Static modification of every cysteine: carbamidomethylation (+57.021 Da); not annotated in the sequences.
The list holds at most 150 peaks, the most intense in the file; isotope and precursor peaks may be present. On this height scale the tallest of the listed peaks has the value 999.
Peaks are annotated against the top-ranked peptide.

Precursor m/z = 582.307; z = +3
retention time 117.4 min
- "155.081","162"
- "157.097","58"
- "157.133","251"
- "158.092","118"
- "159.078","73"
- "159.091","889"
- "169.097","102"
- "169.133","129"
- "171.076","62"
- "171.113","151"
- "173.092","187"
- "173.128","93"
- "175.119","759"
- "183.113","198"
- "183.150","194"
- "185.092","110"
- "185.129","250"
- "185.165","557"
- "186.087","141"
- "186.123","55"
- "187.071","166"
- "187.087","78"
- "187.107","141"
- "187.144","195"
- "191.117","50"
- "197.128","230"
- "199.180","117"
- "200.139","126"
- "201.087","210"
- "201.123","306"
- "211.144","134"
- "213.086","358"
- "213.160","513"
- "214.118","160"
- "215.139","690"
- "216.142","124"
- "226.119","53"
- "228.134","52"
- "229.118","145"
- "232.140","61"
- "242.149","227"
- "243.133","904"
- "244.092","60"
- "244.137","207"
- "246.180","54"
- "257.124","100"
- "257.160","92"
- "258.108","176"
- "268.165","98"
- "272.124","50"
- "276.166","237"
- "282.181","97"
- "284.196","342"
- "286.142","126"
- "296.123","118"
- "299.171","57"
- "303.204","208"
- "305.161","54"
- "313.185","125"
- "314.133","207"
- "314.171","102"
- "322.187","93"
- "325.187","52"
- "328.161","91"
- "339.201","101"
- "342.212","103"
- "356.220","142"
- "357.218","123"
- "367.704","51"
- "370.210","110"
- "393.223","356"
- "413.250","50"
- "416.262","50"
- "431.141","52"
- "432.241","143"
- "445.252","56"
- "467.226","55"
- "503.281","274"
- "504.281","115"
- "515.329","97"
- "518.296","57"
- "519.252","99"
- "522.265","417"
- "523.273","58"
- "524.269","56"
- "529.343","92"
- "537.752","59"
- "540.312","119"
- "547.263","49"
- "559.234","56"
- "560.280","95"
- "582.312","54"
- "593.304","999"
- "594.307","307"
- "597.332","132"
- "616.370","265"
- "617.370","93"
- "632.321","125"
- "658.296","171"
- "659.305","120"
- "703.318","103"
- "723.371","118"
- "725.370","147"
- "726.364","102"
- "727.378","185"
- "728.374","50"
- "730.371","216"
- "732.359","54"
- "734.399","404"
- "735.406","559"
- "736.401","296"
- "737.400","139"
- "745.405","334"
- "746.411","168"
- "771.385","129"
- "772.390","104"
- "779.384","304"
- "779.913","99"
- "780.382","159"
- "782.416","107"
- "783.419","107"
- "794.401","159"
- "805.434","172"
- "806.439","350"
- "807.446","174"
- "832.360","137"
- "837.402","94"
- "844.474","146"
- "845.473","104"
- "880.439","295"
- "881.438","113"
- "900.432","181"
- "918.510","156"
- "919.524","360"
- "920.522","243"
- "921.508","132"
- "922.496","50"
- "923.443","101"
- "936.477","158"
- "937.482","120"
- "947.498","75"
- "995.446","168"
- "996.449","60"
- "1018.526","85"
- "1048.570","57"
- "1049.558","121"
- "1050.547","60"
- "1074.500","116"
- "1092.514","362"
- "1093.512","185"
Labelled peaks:
175.119  y1
322.187  y2
393.223  y3
522.265  y4
593.304  y5
779.384  y6
880.439  y7
995.446  y8
1092.514  y9
213.160  b2
284.196  b3
158.092  y1-NH3
305.161  y2-NH3
1074.500  y9-H2O
537.752  y9-H2O++
185.165  a2
186.087  int GAG
226.119  int GAP
242.149  int ALG
257.124  int GAGA
272.124  int AEA
296.123  int PDT-H2O
299.171  int LGAG
313.185  int ALGA
314.133  int PDT
159.091  Imm-W
523.273  y4 isotope
594.307  y5 isotope
780.382  y6 isotope
881.438  y7 isotope
996.449  y8 isotope
1093.512  y9 isotope
Rank 1: LVALGAGAPDTWAEAFR [good]; else LVALGAGAPESWAEAFR [speculative]
Modifications: none | Calculated mass: 1743.8944 Da | Share of listed intensity explained: 32% | Measured neutral mass: 1743.899 Da
Probably mixed in: VKEDGEIEVEIAEGVK (3+), giving y2 246.180, y3 303.204, y5 503.281, y6 616.370, y7 745.405, b7 771.385, y8 844.474, b8 900.432

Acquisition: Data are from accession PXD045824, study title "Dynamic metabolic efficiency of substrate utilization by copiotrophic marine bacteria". The study's record names Alteromonas macleodii and Ruegeria pomeroyi DSS-3. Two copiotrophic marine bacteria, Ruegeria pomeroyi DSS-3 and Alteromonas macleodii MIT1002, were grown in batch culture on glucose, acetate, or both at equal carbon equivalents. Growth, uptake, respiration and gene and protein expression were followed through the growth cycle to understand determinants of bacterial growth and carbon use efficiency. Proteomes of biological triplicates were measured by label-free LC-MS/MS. Recorded for this sample: strain: DSS-3; material: cells; medium: glucose + acetate. Digested with trypsin. Spectra were acquired on Orbitrap Fusion.